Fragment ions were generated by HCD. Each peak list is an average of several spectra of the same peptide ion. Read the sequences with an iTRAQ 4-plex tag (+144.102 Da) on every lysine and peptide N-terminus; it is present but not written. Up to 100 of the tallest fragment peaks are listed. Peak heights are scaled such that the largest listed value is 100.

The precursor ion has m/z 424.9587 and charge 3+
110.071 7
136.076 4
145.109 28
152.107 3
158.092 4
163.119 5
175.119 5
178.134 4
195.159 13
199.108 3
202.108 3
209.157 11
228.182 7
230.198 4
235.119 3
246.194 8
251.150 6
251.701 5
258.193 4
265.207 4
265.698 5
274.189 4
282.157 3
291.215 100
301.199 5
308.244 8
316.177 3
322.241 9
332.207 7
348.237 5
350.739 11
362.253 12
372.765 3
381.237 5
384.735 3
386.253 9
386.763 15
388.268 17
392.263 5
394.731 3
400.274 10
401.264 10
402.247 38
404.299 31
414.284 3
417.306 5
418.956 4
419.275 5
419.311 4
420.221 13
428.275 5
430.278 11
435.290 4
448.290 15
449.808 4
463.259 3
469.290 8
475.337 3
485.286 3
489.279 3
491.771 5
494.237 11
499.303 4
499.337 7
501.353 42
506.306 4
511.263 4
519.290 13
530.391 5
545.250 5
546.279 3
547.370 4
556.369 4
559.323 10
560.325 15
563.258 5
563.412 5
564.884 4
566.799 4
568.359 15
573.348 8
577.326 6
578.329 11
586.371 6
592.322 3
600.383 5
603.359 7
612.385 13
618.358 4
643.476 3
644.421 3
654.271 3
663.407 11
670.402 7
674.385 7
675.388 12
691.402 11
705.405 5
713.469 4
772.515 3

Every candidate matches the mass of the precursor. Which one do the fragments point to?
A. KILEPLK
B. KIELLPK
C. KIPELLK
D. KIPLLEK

(A)

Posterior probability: 98%
Fragment ions: 291.215 = y1, 501.353 = y3, 404.299 = y2, 145.109 = whole tag, 386.763 = b4++, 612.385 = y4-H2O, 209.157 = b1++, 322.241 = b3++, 417.306 = b1, 530.391 = b2, 265.698 = b2++, 274.189 = y1-NH3, 435.290 = b5++, 418.956 = parent-H2O+++, 643.476 = b3, 772.515 = b4